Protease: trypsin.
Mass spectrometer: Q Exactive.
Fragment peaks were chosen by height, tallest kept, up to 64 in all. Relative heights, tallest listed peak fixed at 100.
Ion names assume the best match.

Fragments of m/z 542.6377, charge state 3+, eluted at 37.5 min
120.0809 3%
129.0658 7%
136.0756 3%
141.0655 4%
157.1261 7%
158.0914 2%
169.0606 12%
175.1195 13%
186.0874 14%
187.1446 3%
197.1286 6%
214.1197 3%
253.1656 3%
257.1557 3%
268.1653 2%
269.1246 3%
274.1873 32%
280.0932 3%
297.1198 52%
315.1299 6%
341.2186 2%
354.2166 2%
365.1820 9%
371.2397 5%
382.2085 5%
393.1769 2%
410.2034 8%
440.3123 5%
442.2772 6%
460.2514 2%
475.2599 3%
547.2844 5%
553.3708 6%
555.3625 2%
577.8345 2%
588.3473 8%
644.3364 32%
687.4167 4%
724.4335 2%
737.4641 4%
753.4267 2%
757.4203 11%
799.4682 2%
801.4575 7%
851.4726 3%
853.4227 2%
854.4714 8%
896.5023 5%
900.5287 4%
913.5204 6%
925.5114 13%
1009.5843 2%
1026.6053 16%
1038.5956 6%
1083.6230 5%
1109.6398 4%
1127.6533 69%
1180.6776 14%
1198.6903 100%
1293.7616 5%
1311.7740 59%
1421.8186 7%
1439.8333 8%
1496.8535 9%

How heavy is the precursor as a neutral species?
Neutral mass: 1624.891 Da; formula: (m/z − 1.00728) × 3.

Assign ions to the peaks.
158.0914 -> y1-NH3+; 169.0606 -> b2-H2O+; 175.1195 -> y1+; 186.0874 -> GQ internal; 274.1873 -> y2+; 297.1198 -> b3-H2O+; 315.1299 -> b3+; 371.2397 -> TLR internal; 410.2034 -> b4-H2O+; 442.2772 -> ATLR internal; 460.2514 -> y4+; 547.2844 -> y5+; 644.3364 -> y6+; 757.4203 -> y7+; 851.4726 -> b8-H2O+; 896.5023 -> y8-NH3+; 913.5204 -> y8+; 1009.5843 -> y9-NH3+; 1026.6053 -> y9+; 1109.6398 -> y10-H2O+; 1127.6533 -> y10+; 1180.6776 -> y11-H2O+; 1198.6903 -> y11+; 1293.7616 -> y12-H2O+; 1311.7740 -> y12+; 1421.8186 -> y13-H2O+; 1439.8333 -> y13+; 1496.8535 -> y14+

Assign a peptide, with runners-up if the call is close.
* EGQLATLRLPSGEVR (prob. 99%)
Apparently also in the isolation window: ALVNVIVNSR/2 at m/z 542.83, with 475.2599 -> y4+; 588.3473 -> y5+; 687.4167 -> y6+; 801.4575 -> y7+; 900.5287 -> y8+